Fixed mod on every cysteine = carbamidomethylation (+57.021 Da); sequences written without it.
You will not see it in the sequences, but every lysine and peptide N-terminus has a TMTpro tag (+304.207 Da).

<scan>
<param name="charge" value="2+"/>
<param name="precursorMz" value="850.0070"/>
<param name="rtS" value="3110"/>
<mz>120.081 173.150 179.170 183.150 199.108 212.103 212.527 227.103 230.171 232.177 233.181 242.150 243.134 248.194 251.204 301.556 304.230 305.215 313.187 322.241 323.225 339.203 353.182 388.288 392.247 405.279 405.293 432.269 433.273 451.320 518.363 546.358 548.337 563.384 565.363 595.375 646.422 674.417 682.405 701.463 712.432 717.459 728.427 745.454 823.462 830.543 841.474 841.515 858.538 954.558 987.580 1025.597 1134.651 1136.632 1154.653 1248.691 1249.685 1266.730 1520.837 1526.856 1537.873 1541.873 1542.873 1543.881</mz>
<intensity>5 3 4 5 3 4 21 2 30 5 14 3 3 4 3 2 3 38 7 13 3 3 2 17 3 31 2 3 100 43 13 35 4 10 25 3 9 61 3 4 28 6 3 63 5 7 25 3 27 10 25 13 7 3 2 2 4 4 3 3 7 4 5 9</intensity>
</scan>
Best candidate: QLQAIEFNK 99%
Modified residues: only the fixed ones | Molecular formula: C65[13C]14H129N15[15N]4O21 | Precursor error: +1.9 ppm | Matched intensity: 75% | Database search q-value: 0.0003 | Residues whose order the peaks leave open: none
Identified fragments: 433.273 b1, 745.454 b4, 674.417 b3, 451.320 y1, 305.215 intact tag, 546.358 b2, 405.279 a1, 712.432 y3, 858.538 b5, 841.474 y4, 987.580 b6, 565.363 y2, 518.363 a2, 1025.597 y6, 954.558 y5, 646.422 a3, 313.187 int(LQA), 830.543 a5, 1134.651 b7, 717.459 a4, 823.462 y4-H2O, 120.081 F immonium, 548.337 y2-NH3, 1266.730 y8, 1136.632 y7-NH3, 728.427 b4-NH3, 841.515 b5-NH3, 242.150 int(LQ), 243.134 int(IE), 1248.691 b8

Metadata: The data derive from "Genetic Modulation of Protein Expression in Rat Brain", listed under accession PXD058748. Taxon: Rattus norvegicus. Sample conditions: material: whole brain. Enzyme: trypsin. Spectra were acquired by HCD fragmentation; the instrument was Orbitrap Fusion.